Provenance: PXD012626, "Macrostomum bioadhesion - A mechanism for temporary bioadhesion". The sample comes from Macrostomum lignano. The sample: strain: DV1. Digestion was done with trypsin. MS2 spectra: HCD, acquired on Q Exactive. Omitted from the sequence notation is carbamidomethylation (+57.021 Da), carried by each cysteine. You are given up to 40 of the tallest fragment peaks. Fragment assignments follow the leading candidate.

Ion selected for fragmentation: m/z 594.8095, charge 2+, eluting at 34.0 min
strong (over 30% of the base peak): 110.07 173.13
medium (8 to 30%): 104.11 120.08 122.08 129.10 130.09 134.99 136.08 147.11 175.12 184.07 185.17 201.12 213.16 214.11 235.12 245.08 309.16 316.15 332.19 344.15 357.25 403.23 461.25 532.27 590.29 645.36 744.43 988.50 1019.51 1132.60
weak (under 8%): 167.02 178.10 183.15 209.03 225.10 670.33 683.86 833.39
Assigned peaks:
mz,ion
147.11,y1 +K
332.19,y3 +GQ
403.23,y4 +A
532.27,y5 +E
645.36,y6 +I
744.43,y7 +V
988.50,y9 +DE
201.12,b2 +SI
316.15,b3 +D
129.10,y1-H2O
130.09,y1-NH3
173.13,a2
245.08,internal DE
344.15,internal DEV
Interpretation: SIDEVIEAGQK (99%)
PTMs: none
Calculated monoisotopic mass: 1187.6034 Da
Intensity explained: 49%
Bond coverage: 8 of 10
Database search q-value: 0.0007
Likely interfering peptide: VLTTPHLGASTIEAQSR [z=3] - y1 175.12, b2 213.16, y4 461.25, y5 590.29, y10 1019.51, y11 1132.60